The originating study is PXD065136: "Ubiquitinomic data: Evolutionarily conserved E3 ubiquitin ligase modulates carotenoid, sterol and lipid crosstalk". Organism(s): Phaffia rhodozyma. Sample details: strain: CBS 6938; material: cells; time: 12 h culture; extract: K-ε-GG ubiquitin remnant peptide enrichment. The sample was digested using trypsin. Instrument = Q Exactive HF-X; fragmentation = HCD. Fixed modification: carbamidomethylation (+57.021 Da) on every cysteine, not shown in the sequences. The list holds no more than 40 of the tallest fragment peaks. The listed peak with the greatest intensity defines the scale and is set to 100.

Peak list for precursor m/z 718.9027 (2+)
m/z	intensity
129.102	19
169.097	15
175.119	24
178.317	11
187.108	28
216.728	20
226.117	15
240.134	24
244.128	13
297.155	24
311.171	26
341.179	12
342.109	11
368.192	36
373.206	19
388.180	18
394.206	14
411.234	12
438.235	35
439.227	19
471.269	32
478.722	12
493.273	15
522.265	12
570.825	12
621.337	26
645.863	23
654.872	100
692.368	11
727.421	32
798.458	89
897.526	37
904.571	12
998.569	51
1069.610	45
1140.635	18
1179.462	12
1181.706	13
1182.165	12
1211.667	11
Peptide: GAPAAATVAAGKPAAGR
Match confidence: almost certain
Molecular formula: C61H105N21O19; Monoisotopic mass: 1435.7896 Da; Mass error: +0.9 ppm; Share of listed intensity explained: 73%; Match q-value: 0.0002; Protein's organism: Phaffia rhodozyma; Order not fixed by the main ion series: G1-A2, A10-K12, P13-G16
Annotation: 175.119 (y1), 471.269 (y5), 727.421 (y8), 798.458 (y9), 897.526 (y10), 998.569 (y11), 1069.610 (y12), 1140.635 (y13), 570.825 (y13^2+), 1211.667 (y14), 654.872 (y15^2+), 226.117 (b3), 297.155 (b4), 368.192 (b5), 439.227 (b6), 645.863 (y15-H2O^2+), 522.265 (b7-H2O), 621.337 (b8-H2O), 692.368 (b9-H2O), 411.234 (a6), 169.097 (int(AP)), 240.134 (int(APA)), 244.128 (int(AAT)), 311.171 (int(APAA))